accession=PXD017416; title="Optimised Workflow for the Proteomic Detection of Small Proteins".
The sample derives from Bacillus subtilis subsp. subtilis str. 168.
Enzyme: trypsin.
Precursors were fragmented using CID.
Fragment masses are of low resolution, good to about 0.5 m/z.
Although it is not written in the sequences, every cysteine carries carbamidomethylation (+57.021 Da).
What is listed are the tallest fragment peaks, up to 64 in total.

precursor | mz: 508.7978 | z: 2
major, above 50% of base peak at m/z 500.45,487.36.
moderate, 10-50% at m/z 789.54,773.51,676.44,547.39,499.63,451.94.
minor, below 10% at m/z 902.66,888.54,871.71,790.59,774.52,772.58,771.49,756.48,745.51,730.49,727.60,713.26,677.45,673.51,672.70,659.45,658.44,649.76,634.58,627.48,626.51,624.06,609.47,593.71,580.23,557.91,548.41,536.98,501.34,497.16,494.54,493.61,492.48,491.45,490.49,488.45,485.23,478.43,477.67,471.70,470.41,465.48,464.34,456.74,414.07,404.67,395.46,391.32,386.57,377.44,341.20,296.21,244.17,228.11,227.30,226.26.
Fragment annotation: {"y2 +PK": 244.17, "y3 +F": 391.32, "y4 +R": 547.39, "y5 +E": 676.44, "y6 +L": 789.54, "y6++": 395.46, "y7 +L": 902.66, "y7++": 451.94, "b2 +[Carbamyl]-AL": 228.11, "b3 +L": 341.20, "b4 +E": 470.41, "b5 +R": 626.51, "b6 +F": 773.51, "y2-H2O": 226.26, "y5-H2O": 658.44, "y6-H2O": 771.49, "b6-NH3": 756.48, "a6": 745.51, "prec-H2O++": 499.63, "y4 M+1": 548.41, "b5 M+1": 627.48, "y5 M+1": 677.45, "b6 M+1": 774.52, "y6 M+1": 790.59}
Likeliest peptide: [Carbamyl]-ALLERFPK (0.90)
Precursor error: -0.4 ppm
Backbone bonds with an ion: 6 of 7
Protein match: D-alanine--D-alanyl carrier protein ligase (dltA, P39581)
Position in protein: 279-286
Observed mass: 1015.581 Da
Stretches of unproven order: P7-K8